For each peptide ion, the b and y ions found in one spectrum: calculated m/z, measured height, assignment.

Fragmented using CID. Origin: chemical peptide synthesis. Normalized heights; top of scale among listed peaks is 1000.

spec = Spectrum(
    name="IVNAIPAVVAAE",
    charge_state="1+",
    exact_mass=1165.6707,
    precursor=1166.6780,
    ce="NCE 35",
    mz_array=np.array([389.203,398.240,488.271,511.324,559.309,608.377,656.361,679.414,769.445,778.482,840.483,877.551,948.588,954.525,1019.625,1053.594]),
    intensity_array=np.array([8,18,4,66,3,18,692,38,61,233,13,353,523,48,1000,10]),
    ann=["y4","b4","y5","b5","y6","b6","y7","b7","y8","b8","y9","b9","b10","y10","b11","y11"]
)

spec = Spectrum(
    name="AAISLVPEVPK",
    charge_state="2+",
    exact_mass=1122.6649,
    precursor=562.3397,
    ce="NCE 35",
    mz_array=np.array([244.166,256.166,285.168,334.703,343.198,343.234,391.245,434.761,456.282,472.277,491.303,555.350,569.329,652.403,668.398,781.445,781.482,868.514,880.514,977.567,981.598]),
    intensity_array=np.array([248,78,1,1,158,158,2,9,374,15,413,233,652,8,1000,255,255,443,331,8,19]),
    ann=["y2","b3","y5^2","y6^2","b4","y3","y7^2","y8^2","b5","y4","y9^2","b6","y5","b7","y6","b8","y7","y8","b9","b10","y9"]
)

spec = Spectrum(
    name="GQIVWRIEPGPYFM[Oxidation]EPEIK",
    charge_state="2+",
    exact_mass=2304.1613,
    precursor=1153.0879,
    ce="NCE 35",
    mz_array=np.array([389.239,398.240,486.292,540.303,584.319,585.281,615.335,617.341,662.318,740.420,762.370,772.406,783.381,853.504,861.432,909.439,910.445,954.472,958.972,982.547,1004.006,1023.493,1072.502,1079.600,1080.035,1136.621,1169.555,1226.576,1233.674,1323.629,1396.737,1452.672,1543.806,1565.756,1690.841,1721.857,1819.884,1907.936,1916.936]),
    intensity_array=np.array([3,9,213,5,15,15,25,2,1,103,29,11,1,108,22,40,48,123,8,1000,14,62,11,91,91,100,23,22,10,459,93,39,85,27,38,15,156,12,1]),
    ann=["y3","b4","y4","b9^2","b5","y9^2","y5","b11^2","y11^2","b6","y6","b13^2","y13^2","b7","y14^2","y7","b15^2","y15^2","b16^2","b8","y16^2","b17^2","y8","b9","b18^2","b10","y9","y10","b11","y11","b12","y12","b13","y13","b14","y14","b15","y15","b16"]
)

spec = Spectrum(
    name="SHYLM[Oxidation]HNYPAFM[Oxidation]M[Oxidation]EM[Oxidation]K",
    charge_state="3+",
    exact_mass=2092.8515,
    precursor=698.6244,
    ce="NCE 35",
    mz_array=np.array([212.099,225.098,251.126,285.617,294.148,359.134,388.162,393.174,423.191,432.669,450.195,468.187,501.246,516.714,531.727,570.226,580.253,598.245,615.772,648.281,655.267,689.306,717.262,723.796,762.824,785.340,797.314,836.341,853.856,864.330,899.383,900.863,935.367,935.388,974.380,1032.420,1062.446,1195.483,1230.536,1309.526,1377.604,1446.585,1524.640]),
    intensity_array=np.array([2,143,1,2,30,2,93,18,6,29,278,3,46,516,1000,32,86,70,181,48,24,81,62,33,33,55,47,19,125,130,55,69,782,782,68,728,272,60,8,10,3,1,1]),
    ann=["y3^2","b2","b4^2","y4^2","y2","y5^2","b3","b6^2","y3","y6^2","b7^2","y7^2","b4","y8^2","b8^2","y4","b9^2","y9^2","b10^2","b5","y10^2","b11^2","y5","y11^2","b12^2","b6","y12^2","b13^2","y13^2","y6","b7","b14^2","y7","y14^2","b15^2","y8","b8","y9","b10","y10","b11","y11","b12"]
)

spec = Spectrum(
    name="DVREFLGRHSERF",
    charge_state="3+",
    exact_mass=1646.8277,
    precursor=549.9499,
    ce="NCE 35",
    mz_array=np.array([161.597,166.086,186.106,215.103,226.119,322.187,324.161,338.164,371.204,409.214,416.215,444.725,451.230,487.264,500.246,501.267,538.262,555.794,574.802,639.323,647.315,663.831,675.321,717.373,760.399,817.420,831.422,973.521,1001.528,1197.612]),
    intensity_array=np.array([1,13,1,5,6,52,2,21,17,7,13,22,39,84,72,1000,161,9,117,98,20,143,128,6,18,17,1,2,1,1]),
    ann=["y2^2","y1","b3^2","b2","y3^2","y2","b5^2","y5^2","b3","b7^2","y6^2","y7^2","y3","b8^2","b4","y8^2","y4","b9^2","y9^2","y10^2","b5","b11^2","y5","y11^2","b6","b7","y6","b8","y8","b10"]
)

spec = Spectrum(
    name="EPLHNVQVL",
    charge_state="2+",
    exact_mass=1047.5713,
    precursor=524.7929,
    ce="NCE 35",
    mz_array=np.array([227.103,231.170,239.126,296.148,340.187,345.682,355.203,359.229,409.711,411.745,458.297,459.246,477.246,572.340,591.289,690.357,709.399,818.416,822.483,917.484,919.536]),
    intensity_array=np.array([3,243,1,1,4,44,1,70,88,17,22,1000,8,4,6,63,9,188,9,52,2]),
    ann=["b2","y2","b4^2","b5^2","b3","b6^2","y6^2","y3","b7^2","y7^2","y4","b8^2","b4","y5","b5","b6","y6","b7","y7","b8","y8"]
)

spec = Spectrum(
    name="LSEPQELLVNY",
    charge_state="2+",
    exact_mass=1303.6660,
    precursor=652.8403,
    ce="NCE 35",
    mz_array=np.array([182.081,201.123,296.124,330.166,395.193,427.219,508.277,555.277,621.361,684.320,750.403,797.404,878.462,910.488,975.515,1009.556,1104.557,1123.599,1191.589]),
    intensity_array=np.array([1,5,402,21,500,6,806,86,289,272,80,1000,12,893,99,497,4,114,1]),
    ann=["y1","b2","y2","b3","y3","b4","y4","b5","y5","b6","y6","b7","y7","b8","y8","b9","y9","b10","y10"]
)

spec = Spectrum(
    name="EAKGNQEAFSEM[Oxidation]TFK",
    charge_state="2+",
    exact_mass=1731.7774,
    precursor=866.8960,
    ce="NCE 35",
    mz_array=np.array([294.181,329.182,379.177,386.203,395.229,488.230,488.726,500.246,542.264,553.247,596.267,617.276,628.305,671.307,720.309,757.348,758.339,766.856,802.375,828.385,905.407,975.453,976.444,1062.485,1105.487,1191.528,1233.546,1338.563,1347.589,1404.610,1439.611,1532.705,1586.679]),
    intensity_array=np.array([32,21,5,26,59,5,8,66,109,24,5,7,117,88,30,98,548,1000,647,117,402,129,382,48,240,70,88,35,71,406,23,6,43]),
    ann=["y2","b3","b7^2","b4","y3","b9^2","y8^2","b5","y4","y9^2","b11^2","y10^2","b6","y5","b13^2","b7","y6","y13^2","y14^2","b8","y7","b9","y8","b10","y9","b11","y10","b12","y11","y12","b13","y13","b14"]
)